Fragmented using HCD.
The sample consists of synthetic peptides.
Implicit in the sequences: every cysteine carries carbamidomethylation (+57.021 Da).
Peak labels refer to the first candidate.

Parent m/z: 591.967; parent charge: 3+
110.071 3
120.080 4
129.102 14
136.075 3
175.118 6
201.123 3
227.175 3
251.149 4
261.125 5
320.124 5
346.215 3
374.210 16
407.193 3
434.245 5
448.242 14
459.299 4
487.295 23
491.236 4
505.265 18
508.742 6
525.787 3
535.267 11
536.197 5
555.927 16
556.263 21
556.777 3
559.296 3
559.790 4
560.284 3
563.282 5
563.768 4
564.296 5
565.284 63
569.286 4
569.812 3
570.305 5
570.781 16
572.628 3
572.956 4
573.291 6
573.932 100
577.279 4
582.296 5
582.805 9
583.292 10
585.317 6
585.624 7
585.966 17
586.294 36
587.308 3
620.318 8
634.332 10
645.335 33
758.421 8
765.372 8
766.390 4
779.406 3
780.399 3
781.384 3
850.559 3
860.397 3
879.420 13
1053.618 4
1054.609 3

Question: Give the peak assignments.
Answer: 175.118 [y1+], 535.267 [y4+], 634.332 [y5+], 765.372 [y6+], 879.420 [y7+], 508.742 [y8++], 565.284 [y9++], 645.335 [b5+], 758.421 [b6+], 505.265 [b8++], 570.781 [b9++], 620.318 [b10++], 556.777 [y9-NH3++], 585.966 [p-H2O+++], 586.294 [p-NH3+++], 201.123 [internal SL], 251.149 [internal LH], 261.125 [internal YP], 110.071 [Imm-H], 136.075 [Imm-Y]

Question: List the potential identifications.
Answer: IRYPDLHNMVSLCR [near certain]

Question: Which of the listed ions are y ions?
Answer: y1, y4, y5, y6, y7, y8 and y9.

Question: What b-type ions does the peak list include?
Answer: b5, b6, b8, b9 and b10.

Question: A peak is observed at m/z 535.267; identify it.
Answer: Peak at m/z 535.267, assigned y4+: the last 4 residues (SLCR), charge 1+.